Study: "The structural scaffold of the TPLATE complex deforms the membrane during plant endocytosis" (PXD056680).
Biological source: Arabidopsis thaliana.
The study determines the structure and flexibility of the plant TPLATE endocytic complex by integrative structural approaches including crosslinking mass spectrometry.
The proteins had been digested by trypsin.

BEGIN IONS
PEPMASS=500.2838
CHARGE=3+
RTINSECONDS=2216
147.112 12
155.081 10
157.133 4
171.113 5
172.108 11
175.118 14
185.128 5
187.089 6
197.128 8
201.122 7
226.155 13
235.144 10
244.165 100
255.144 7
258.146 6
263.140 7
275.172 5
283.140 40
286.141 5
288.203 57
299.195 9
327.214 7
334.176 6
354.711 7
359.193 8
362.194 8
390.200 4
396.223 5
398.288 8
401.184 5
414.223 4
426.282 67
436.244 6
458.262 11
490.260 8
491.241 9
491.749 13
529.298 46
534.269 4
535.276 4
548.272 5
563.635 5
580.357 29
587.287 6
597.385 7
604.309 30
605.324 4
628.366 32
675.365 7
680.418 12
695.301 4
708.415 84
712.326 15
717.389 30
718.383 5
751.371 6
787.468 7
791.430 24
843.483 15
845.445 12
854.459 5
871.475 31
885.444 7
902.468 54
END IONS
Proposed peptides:
#1 (+57.02)-RIVPGQYVAVDPK: fair, 70%
Labelled peaks: 147.112 is y1, 155.081 is PG internal, 171.113 is VA internal, 197.128 is VP internal, 226.155 is y2-H2O, 235.144 is YV-CO internal, 244.165 is y2, 263.140 is YV internal, 283.140 is PGQ internal, 286.141 is AVD internal, 327.214 is b2, 334.176 is YVA internal, 354.711 is b6^2, 359.193 is y3, 396.223 is y7^2, 398.288 is a3, 426.282 is b3, 436.244 is b7^2, 458.262 is y4, 529.298 is y5, 580.357 is b5, 628.366 is y6, 680.418 is a6, 708.415 is b6, 791.430 is y7, 843.483 is a7, 854.459 is b7-NH3, 871.475 is b7, 902.468 is y8-NH3